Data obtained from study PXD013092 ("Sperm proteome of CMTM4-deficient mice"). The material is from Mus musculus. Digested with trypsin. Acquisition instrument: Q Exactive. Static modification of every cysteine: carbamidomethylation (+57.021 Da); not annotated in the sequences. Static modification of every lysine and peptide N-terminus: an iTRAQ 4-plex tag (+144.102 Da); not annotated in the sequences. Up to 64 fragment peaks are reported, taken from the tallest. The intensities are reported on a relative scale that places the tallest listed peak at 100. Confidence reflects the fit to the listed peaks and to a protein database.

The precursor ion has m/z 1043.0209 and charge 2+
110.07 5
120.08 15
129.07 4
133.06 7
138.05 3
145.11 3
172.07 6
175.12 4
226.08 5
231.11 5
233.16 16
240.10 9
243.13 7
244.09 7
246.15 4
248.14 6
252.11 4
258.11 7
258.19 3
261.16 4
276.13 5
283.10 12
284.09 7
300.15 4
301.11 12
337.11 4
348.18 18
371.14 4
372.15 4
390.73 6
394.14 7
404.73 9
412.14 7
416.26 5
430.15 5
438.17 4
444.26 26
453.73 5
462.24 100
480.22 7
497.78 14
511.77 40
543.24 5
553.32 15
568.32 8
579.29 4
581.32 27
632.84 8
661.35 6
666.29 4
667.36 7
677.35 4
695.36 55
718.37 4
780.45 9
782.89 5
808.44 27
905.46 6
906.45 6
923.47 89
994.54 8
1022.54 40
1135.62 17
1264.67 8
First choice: LGEHNIDVLEGNEQFIN
Reliability: 99%
Could also be: none in contention
Molecular formula: C88[13C]3H141N24[15N]O31; Monoisotopic mass: 2084.0296 Da; Matched intensity: 73%; Bond coverage: 14 of 16; From protein: Trypsin (P00761); Location: 58-74; Organism: Sus scrofa; Measured neutral mass: 2084.027 Da; Order not fixed by the main ion series: G2-E3, Q14-F15
Marked peaks: 923.47 b7+, 695.36 b5+, 511.77 b8++, 1022.54 b8+, 581.32 b4+, 808.44 b6+, 444.26 b3+, 1135.62 b9+, 233.16 internal FI-CO, 120.08 imm(F), 553.32 a4+, 301.11 internal EGN, 283.10 internal EGN-H2O, 780.45 a6+, 240.10 internal EQ-H2O, 1264.67 b10+, 994.54 a8+, 568.32 b9++, 632.84 b10++, 258.11 internal EQ, 243.13 internal LE, 480.22 internal HNID, 667.36 a5+, 133.06 y1+, 244.09 internal NE, 906.45 b7-NH3+, 172.07 internal GN, 905.46 b7-H2O+, 661.35 b11++, 248.14 internal QF-CO, 782.89 b13++, 226.08 internal NE-H2O, 110.07 imm(H), 416.26 a3+, 276.13 internal QF, 430.15 internal EGNE, 372.15 internal NEQ, 246.15 y2+, 261.16 internal FI, 252.11 internal HN, 300.15 internal LEG, 718.37 b12++, 438.17 internal GEHN, 677.35 b5-H2O+, 145.11 whole tag, 258.19 b1+